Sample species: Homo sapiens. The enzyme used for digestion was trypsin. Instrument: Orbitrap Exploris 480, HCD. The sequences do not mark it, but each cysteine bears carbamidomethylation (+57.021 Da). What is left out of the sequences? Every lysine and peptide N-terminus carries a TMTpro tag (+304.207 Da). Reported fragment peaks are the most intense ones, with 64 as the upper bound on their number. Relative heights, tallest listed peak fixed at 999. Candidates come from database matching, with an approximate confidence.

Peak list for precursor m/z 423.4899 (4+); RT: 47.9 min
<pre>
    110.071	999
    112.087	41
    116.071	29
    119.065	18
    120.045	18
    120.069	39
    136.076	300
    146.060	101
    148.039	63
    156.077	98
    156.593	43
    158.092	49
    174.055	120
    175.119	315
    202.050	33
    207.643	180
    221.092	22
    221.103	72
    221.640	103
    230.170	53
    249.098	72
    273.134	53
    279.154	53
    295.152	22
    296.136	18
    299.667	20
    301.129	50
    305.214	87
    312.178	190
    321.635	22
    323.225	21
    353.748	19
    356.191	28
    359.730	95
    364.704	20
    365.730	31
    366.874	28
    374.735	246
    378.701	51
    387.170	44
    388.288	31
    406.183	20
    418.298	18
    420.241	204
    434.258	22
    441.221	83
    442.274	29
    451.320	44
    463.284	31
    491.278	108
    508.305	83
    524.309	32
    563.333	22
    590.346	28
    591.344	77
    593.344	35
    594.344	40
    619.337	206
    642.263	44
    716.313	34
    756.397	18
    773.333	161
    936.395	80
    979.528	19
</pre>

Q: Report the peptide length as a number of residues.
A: 9 amino acid residues.

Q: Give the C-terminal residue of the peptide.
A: It is arginine (R).

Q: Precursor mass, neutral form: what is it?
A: 1689.930 Da, from (m/z − 1.00728) × 4.

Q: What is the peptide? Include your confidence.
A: HDSPEDVKR (99%)

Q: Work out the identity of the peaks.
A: immonium H = 110.071, immonium R-NH3 = 112.087, y1-NH3 = 158.092, y1 = 175.119, b1++ = 221.640, b2++ = 279.154, intact tag = 305.214, y3++ = 353.748, b1 = 442.274, y6++ = 524.309

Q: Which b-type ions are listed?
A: b1 and b2.